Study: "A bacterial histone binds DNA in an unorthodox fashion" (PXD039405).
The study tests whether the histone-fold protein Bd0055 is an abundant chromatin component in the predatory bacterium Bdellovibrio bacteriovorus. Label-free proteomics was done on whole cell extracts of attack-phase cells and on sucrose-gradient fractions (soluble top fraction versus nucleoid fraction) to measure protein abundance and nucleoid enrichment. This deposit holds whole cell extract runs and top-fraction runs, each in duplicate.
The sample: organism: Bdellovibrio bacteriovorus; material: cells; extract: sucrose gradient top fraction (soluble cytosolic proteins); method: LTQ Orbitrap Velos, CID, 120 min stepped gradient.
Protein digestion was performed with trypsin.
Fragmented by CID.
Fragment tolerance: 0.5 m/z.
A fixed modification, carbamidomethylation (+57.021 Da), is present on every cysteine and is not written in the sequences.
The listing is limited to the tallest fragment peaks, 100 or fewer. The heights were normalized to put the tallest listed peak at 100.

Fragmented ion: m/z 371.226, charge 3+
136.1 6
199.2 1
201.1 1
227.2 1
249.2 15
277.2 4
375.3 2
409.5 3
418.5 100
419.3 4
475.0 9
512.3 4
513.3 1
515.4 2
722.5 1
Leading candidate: YILPIHSIR
Match probability: 0.99
PTMs: none
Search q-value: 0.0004
Measured neutral mass: 1110.656 Da
Stretches of unproven order: P4-I5, S7-R9
Interpreted peaks: 418.5 [y7++], 249.2 [a2], 475.0 [y8++], 512.3 [y4], 277.2 [b2], 409.5 [y7-H2O++], 375.3 [y3], 513.3 [y4 isotope], 722.5 [y6]